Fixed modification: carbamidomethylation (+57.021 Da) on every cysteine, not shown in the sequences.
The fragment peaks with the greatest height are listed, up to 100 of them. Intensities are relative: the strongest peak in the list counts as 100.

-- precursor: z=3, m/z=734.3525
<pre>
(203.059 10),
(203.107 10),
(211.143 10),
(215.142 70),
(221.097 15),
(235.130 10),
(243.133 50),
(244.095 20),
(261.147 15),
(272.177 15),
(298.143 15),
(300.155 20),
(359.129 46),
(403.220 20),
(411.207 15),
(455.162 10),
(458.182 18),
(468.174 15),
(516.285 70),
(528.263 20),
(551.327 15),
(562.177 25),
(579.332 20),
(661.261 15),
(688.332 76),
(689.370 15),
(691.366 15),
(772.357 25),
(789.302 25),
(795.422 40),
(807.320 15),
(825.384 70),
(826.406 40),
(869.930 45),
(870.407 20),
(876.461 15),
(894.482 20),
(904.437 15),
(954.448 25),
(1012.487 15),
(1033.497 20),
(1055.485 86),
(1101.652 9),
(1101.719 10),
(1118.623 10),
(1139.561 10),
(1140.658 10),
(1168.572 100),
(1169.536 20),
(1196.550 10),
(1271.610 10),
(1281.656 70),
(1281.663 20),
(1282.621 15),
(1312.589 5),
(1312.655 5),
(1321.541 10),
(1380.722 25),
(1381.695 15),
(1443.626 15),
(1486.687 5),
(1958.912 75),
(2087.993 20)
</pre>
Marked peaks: 516.285 -> y5; 688.332 -> y7; 825.384 -> y8; 954.448 -> y9; 1055.485 -> y10; 1168.572 -> y11; 1281.656 -> y12; 1380.722 -> y13; 869.930 -> y16^2; 1958.912 -> y18; 2087.993 -> y19; 243.133 -> b2; 300.155 -> b3; 1033.497 -> b9; 215.142 -> a2; 244.095 -> internal DQ
Suggested sequence: LEGYDDQVLITEHGDLGNGR (99%)
Error: -1.8 ppm
Matched intensity: 53%
Bonds covered: 12 of 19
Residues the ladder does not order: D5-Q7, G14-D15, L16-R20

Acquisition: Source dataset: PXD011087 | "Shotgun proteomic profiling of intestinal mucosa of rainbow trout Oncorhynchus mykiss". The biological source of the sample is Oncorhynchus mykiss. Sample conditions: material: posterior intestinal mucosa; treatment: mock exposure (sterile tryptic soya broth); time: 3 days post exposure; extract: FASP tryptic digest. The digest was prepared with trypsin. Data acquired on TripleTOF 5600.